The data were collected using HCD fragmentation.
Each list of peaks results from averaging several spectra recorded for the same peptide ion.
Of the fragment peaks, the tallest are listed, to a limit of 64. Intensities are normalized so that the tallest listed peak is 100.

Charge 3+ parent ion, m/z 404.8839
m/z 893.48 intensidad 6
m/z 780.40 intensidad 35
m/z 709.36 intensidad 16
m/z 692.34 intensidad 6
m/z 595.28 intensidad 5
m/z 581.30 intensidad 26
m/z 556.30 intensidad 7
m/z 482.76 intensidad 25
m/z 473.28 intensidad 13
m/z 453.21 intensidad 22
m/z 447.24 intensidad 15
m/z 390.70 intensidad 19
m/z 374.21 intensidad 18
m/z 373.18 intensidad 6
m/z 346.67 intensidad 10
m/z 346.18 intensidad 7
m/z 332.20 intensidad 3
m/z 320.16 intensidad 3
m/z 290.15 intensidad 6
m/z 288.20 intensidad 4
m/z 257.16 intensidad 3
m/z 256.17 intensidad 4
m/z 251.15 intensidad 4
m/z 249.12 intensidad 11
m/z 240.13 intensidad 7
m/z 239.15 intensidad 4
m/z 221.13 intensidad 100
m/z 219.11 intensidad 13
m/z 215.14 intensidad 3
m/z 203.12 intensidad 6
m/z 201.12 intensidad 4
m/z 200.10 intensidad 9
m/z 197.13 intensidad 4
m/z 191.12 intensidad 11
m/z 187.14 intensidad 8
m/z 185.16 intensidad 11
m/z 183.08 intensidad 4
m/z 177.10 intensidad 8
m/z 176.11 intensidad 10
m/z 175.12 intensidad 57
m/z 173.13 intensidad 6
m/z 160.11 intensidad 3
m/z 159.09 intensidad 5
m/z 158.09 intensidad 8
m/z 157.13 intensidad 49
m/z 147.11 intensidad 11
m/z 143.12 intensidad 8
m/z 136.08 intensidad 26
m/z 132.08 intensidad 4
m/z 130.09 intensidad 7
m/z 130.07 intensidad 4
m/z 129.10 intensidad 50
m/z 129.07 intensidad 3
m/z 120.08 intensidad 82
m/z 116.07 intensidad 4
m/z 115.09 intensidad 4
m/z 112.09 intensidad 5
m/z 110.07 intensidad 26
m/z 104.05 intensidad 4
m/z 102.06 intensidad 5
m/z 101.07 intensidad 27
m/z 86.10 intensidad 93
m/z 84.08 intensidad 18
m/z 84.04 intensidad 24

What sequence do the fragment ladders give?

Precursor m/z 404.8839, charge 3+, neutral mass 1211.630 Da.

y ladder, read from the C-terminal end, beginning with water plus a proton (19.018):
y1 175.12: +156.10 = R
y2 290.15: +115.03 = D
y3 453.21: +163.06 = Y
y4 581.30: +128.09 = K
y5 709.36: +128.06 = Q
y6 780.40: +71.04 = A
y7 893.48: +113.08 = L/I
Spacing between the final y ion and MH+: 319.16 = possibly R + Y (order not shown)

b fragments, read from the N-terminus, starting with one proton (1.007):
b2 249.12: +248.11 = possibly F + T (order not shown)
b3 320.16: +71.04 = A

What the steps support is [248.11 Da]ALAQKYDR; they leave the rest open. Read L as L or I.

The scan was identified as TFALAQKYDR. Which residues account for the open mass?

TF accounts for the 248.11 gap (calc. 248.116).
Its calculated mass is 1211.630 Da, and the precursor gives 1211.630.

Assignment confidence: confident
Fragment matches: 84.04 imm(Q-NH3), 84.08 imm(K-NH3), 86.10 imm(L/I), 101.07 imm(Q), 112.09 imm(R-NH3), 120.08 imm(F), 136.08 imm(Y), 158.09 y1-NH3, 175.12 y1, 191.12 int. FA-CO, 200.10 int. AQ, 219.11 int. FA, 221.13 a2, 249.12 b2, 256.17 int. ALA, 257.16 int. QK, 290.15 y2, 320.16 b3, 332.20 int. FAL, 346.18 y5-H2O²⁺, 346.67 y5-NH3²⁺, 390.70 y6²⁺, 447.24 y7²⁺, 453.21 y3, 482.76 y8²⁺, 556.30 y9²⁺, 581.30 y4, 692.34 y5-NH3, 709.36 y5, 780.40 y6, 893.48 y7